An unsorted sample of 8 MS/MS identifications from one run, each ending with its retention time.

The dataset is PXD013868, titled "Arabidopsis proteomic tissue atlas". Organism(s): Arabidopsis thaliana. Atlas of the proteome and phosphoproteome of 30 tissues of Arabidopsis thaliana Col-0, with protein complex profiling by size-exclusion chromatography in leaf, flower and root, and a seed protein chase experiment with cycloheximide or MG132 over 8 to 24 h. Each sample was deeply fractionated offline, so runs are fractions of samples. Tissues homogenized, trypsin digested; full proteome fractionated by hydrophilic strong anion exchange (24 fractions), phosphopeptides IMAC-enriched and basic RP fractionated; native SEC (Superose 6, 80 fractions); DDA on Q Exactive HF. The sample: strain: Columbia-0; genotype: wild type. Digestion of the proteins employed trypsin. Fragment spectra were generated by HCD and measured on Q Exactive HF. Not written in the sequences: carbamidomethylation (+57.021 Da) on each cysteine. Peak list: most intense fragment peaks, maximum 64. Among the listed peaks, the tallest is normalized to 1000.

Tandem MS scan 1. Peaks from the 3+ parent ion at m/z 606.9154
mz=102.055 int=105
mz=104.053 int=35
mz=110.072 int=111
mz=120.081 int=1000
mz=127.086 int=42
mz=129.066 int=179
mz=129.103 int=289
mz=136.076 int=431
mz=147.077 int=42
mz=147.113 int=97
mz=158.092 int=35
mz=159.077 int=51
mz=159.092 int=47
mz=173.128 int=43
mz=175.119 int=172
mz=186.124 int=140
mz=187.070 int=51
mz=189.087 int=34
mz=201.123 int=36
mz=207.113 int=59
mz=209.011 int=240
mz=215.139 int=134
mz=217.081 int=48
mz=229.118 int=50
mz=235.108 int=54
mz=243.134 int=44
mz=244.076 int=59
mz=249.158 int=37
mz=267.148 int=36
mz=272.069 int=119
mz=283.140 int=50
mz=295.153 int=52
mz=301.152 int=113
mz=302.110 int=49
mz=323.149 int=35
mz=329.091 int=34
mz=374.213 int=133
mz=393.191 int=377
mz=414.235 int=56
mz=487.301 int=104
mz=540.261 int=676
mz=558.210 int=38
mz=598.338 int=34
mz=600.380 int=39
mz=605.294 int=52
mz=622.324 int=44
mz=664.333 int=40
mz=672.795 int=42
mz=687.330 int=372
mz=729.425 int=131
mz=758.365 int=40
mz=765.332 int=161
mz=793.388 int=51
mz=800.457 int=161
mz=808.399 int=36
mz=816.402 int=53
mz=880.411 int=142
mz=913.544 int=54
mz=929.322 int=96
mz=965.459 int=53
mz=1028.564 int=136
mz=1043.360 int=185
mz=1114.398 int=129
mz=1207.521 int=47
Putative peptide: ECGGAHGYDNAFFSMR
Est. probability: 99%
Fragment annotation: 175.119 [y1] | 393.191 [y3] | 540.261 [y4] | 687.330 [y5] | 758.365 [y6] | 1207.521 [y10] | 672.795 [y11^2] | 765.332 [y14^2] | 158.092 [y1-17] | 272.069 [b2-18] | 329.091 [b3-18] | 929.322 [b9-18] | 1043.360 [b10-18] | 1114.398 [b11-18] | 102.055 [a1] | 129.066 [GA internal] | 207.113 [FS-28 internal] | 235.108 [FS internal] | 323.149 [GGAH internal] | 104.053 [imm(M)] | 110.072 [imm(H)] | 120.081 [imm(F)] | 136.076 [imm(Y)]
Further peaks fit a co-eluting peptide: GKDLAELIAAGR/2 at m/z 607.35, with 186.124 [b2] | 301.152 [b3] | 374.213 [y4] | 414.235 [b4] | 487.301 [y5] | 600.380 [y6] | 729.425 [y7] | 913.544 [y9]
RT (min): 70.9

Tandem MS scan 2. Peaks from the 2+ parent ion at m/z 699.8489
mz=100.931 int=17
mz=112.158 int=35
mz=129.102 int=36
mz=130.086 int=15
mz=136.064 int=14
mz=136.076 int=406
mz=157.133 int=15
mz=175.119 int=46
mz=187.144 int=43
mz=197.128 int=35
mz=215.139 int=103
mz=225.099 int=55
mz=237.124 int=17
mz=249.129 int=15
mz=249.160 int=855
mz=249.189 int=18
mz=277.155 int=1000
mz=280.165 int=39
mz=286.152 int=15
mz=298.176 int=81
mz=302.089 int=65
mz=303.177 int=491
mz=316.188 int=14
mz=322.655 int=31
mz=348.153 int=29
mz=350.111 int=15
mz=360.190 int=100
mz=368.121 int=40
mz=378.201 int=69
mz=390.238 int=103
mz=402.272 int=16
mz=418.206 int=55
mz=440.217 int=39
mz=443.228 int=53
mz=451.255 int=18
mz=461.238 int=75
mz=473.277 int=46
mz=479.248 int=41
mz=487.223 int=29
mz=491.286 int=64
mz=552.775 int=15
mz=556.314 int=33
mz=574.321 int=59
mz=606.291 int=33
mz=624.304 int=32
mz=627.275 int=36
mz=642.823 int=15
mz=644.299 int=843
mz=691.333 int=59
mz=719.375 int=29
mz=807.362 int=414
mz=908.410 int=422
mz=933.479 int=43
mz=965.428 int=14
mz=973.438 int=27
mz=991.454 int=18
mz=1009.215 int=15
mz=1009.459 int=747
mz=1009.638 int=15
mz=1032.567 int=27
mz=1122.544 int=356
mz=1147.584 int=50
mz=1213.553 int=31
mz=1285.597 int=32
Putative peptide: LYITTYPEDQR
Est. probability: 99%
Fragment annotation: 175.119 [y1] | 303.177 [y2] | 418.206 [y3] | 644.299 [y5] | 322.655 [y5^2] | 807.362 [y6] | 908.410 [y7] | 1009.459 [y8] | 1122.544 [y9] | 1285.597 [y10] | 277.155 [b2] | 390.238 [b3] | 491.286 [b4] | 286.152 [y2-17] | 627.275 [y5-17] | 991.454 [y8-18] | 552.775 [y9-18^2] | 473.277 [b4-18] | 574.321 [b5-18] | 249.160 [a2] | 691.333 [prec-17^2] | 187.144 [IT-28 internal] | 197.128 [IT-18 internal] | 215.139 [IT internal] | 298.176 [ITT-18 internal] | 316.188 [ITT internal] | 360.190 [YIT-18 internal] | 378.201 [YIT internal] | 479.248 [YITT internal] | 136.076 [imm(Y)]
RT (min): 60.9

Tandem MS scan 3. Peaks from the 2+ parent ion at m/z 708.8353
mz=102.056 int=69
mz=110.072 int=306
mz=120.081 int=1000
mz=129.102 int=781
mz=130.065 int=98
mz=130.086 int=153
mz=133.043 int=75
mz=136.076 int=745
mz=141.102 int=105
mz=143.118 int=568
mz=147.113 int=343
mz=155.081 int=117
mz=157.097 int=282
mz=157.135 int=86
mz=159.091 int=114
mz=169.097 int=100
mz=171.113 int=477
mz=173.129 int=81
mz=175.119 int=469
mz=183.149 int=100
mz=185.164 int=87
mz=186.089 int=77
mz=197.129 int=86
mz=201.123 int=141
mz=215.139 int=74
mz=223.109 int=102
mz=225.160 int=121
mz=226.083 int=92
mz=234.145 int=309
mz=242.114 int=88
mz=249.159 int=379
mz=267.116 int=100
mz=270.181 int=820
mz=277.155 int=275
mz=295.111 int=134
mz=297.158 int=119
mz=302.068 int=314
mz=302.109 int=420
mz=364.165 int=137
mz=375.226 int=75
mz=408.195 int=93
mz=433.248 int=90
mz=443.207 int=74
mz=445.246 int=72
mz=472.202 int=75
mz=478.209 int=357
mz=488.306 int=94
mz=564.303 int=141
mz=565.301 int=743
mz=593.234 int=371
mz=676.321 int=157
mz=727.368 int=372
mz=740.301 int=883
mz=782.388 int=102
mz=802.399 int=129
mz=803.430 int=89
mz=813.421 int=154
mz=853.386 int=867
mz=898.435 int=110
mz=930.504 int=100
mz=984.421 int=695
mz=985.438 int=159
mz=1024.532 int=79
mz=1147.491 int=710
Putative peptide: GVIYMLFDNCGK
Est. probability: 99%
Fragment annotation: 147.113 [y1] | 364.165 [y3] | 478.209 [y4] | 593.234 [y5] | 740.301 [y6] | 853.386 [y7] | 984.421 [y8] | 1147.491 [y9] | 157.097 [b2] | 270.181 [b3] | 433.248 [b4] | 130.086 [y1-17] | 129.102 [a2] | 249.159 [IY-28 internal] | 267.116 [YM-28 internal] | 277.155 [IY internal] | 295.111 [YM internal] | 408.195 [IYM internal] | 120.081 [imm(F)] | 133.043 [imm(C(cam))] | 136.076 [imm(Y)]
RT (min): 94.8

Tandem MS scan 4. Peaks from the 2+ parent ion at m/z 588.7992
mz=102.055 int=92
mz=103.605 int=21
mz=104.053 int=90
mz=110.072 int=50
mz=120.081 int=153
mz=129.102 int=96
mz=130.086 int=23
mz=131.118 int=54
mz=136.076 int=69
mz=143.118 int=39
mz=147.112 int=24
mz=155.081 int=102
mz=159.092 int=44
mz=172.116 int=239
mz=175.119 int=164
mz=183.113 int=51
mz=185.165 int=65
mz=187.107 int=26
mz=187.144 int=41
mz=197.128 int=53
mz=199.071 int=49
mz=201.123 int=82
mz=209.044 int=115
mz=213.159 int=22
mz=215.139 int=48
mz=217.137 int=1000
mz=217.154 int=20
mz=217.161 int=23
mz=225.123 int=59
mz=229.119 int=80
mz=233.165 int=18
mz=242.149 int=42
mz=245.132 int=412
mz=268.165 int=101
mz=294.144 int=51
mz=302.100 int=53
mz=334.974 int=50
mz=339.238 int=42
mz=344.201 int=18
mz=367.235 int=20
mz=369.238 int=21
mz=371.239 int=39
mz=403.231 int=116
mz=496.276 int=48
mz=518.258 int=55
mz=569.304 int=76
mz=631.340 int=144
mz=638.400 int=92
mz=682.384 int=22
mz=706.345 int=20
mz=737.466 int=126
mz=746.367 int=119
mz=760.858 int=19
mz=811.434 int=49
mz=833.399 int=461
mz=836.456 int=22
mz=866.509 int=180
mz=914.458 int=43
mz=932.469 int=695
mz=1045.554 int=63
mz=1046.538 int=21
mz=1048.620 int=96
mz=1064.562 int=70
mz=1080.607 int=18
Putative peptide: MIVSDLDLDR
Est. probability: 99%
Fragment annotation: 175.119 [y1] | 403.231 [y3] | 518.258 [y4] | 631.340 [y5] | 746.367 [y6] | 833.399 [y7] | 932.469 [y8] | 1045.554 [y9] | 245.132 [b2] | 344.201 [b3] | 914.458 [y8-18] | 217.137 [a2] | 185.165 [IV-28 internal] | 187.107 [VS internal] | 201.123 [DL-28 internal] | 213.159 [IV internal] | 229.119 [DL internal] | 104.053 [imm(M)]
RT (min): 74.5

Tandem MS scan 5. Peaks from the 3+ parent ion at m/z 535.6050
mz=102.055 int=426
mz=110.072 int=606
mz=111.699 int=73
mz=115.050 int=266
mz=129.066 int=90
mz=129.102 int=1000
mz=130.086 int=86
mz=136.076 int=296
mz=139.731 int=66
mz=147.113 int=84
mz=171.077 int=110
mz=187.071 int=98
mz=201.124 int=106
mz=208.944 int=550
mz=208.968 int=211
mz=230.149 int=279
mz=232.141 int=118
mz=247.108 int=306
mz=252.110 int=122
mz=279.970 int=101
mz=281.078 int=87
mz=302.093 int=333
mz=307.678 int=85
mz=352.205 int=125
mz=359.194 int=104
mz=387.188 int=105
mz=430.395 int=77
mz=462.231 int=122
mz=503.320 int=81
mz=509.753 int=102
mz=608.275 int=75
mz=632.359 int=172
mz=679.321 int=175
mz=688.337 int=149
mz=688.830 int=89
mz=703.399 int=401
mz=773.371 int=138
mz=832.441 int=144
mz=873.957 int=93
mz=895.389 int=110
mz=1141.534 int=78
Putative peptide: TKEVEGEEAEEKVK
Est. probability: 99%
Fragment annotation: 147.113 [y1] | 503.320 [y4] | 632.359 [y5] | 703.399 [y6] | 352.205 [y6^2] | 832.441 [y7] | 509.753 [y9^2] | 688.337 [y12^2] | 230.149 [b2] | 359.194 [b3] | 773.371 [b7] | 387.188 [b7^2] | 129.102 [y1-18] | 130.086 [y1-17] | 307.678 [y5-18^2] | 679.321 [y12-18^2] | 102.055 [imm(E)]
RT (min): 23.2

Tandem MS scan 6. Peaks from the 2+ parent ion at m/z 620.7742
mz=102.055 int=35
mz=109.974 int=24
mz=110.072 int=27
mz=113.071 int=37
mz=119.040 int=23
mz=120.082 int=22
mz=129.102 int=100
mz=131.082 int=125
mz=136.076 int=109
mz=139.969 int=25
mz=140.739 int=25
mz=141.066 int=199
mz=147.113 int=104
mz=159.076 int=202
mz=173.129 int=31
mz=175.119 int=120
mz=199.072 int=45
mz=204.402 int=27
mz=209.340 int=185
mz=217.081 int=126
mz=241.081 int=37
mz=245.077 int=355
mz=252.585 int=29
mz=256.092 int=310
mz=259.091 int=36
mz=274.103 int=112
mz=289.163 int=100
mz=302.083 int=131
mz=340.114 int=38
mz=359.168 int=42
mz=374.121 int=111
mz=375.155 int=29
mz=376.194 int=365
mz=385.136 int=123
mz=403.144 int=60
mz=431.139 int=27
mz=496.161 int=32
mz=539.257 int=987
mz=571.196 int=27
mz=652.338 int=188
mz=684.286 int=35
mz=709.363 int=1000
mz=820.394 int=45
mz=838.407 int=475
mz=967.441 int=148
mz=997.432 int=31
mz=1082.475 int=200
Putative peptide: GTDEEGIYSNR
Est. probability: 99%
Fragment annotation: 175.119 [y1] | 289.163 [y2] | 376.194 [y3] | 539.257 [y4] | 652.338 [y5] | 709.363 [y6] | 838.407 [y7] | 967.441 [y8] | 1082.475 [y9] | 159.076 [b2] | 274.103 [b3] | 403.144 [b4] | 359.168 [y3-17] | 820.394 [y7-18] | 141.066 [b2-18] | 256.092 [b3-18] | 385.136 [b4-18] | 571.196 [b6-18] | 684.286 [b7-18] | 131.082 [a2] | 199.072 [TD-18 internal] | 217.081 [TD internal] | 241.081 [EE-18 internal] | 245.077 [DE internal] | 259.091 [EE internal] | 374.121 [DEE internal] | 431.139 [DEEG internal] | 102.055 [imm(E)] | 136.076 [imm(Y)]
RT (min): 34.6

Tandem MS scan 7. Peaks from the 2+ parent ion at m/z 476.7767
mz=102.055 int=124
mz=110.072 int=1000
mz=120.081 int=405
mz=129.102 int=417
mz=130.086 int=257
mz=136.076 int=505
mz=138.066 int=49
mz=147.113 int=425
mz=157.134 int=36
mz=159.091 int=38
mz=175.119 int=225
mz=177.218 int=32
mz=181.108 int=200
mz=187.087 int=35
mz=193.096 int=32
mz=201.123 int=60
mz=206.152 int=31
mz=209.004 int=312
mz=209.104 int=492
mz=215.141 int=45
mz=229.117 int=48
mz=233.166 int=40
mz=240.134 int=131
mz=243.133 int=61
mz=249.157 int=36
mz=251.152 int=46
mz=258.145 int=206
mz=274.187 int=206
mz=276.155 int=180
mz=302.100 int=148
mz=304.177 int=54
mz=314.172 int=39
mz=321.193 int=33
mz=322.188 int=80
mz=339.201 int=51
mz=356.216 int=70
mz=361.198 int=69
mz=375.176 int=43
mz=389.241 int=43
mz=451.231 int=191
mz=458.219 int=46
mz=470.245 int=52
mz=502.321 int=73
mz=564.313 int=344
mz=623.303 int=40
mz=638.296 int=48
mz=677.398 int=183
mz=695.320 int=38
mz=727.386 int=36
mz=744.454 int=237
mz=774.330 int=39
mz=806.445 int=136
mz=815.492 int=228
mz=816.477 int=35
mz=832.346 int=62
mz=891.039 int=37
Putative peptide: HALELLEK
Est. probability: 99%
Fragment annotation: 147.113 [y1] | 276.155 [y2] | 389.241 [y3] | 502.321 [y4] | 744.454 [y6] | 815.492 [y7] | 209.104 [b2] | 322.188 [b3] | 451.231 [b4] | 564.313 [b5] | 677.398 [b6] | 339.201 [b6^2] | 806.445 [b7] | 129.102 [y1-18] | 130.086 [y1-17] | 258.145 [y2-18] | 304.177 [b3-18] | 181.108 [a2] | 215.141 [LE-28 internal] | 243.133 [LE internal] | 314.172 [ALE internal] | 356.216 [LEL internal] | 102.055 [imm(E)] | 110.072 [imm(H)]
RT (min): 52.1

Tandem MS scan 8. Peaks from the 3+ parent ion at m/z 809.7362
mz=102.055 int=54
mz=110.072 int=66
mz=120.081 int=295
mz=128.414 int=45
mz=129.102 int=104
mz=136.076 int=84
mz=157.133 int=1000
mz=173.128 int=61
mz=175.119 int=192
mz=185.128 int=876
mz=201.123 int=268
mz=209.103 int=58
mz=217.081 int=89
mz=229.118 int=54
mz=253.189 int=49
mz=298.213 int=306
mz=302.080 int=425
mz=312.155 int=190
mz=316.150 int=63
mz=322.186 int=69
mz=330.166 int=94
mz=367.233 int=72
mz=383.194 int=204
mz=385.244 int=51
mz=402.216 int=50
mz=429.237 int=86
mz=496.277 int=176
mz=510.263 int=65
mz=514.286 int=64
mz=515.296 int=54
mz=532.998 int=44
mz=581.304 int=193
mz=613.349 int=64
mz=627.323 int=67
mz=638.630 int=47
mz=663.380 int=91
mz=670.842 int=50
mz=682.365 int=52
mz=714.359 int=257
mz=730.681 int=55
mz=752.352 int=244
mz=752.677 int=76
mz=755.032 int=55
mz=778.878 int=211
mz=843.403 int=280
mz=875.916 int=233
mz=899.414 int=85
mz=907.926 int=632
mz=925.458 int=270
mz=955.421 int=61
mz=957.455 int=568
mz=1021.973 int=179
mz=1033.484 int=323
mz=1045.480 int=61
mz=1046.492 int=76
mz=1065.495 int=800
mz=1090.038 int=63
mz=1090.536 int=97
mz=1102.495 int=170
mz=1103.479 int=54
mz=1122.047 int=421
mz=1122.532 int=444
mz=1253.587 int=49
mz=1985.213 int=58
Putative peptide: AIISEVEEESSSSRPM[Oxidation]IFPFR
Est. probability: 99%
Fragment annotation: 175.119 [y1] | 322.186 [y2] | 627.323 [y10^2] | 670.842 [y11^2] | 714.359 [y12^2] | 778.878 [y13^2] | 843.403 [y14^2] | 907.926 [y15^2] | 957.455 [y16^2] | 1021.973 [y17^2] | 1065.495 [y18^2] | 1122.047 [y19^2] | 185.128 [b2] | 298.213 [b3] | 385.244 [b4] | 514.286 [b5] | 613.349 [b6] | 402.216 [y3-17] | 899.414 [y15-17^2] | 925.458 [y16-64^2] | 1090.038 [y19-64^2] | 367.233 [b4-18] | 496.277 [b5-18] | 157.133 [a2] | 173.128 [IS-28 internal] | 201.123 [IS internal] | 217.081 [SE internal] | 229.118 [EV internal] | 312.155 [ISE-18 internal] | 316.150 [SEV internal] | 330.166 [ISE internal] | 102.055 [imm(E)] | 120.081 [imm(F)] | 1090.536 [y19-64^2 13C]
RT (min): 91.1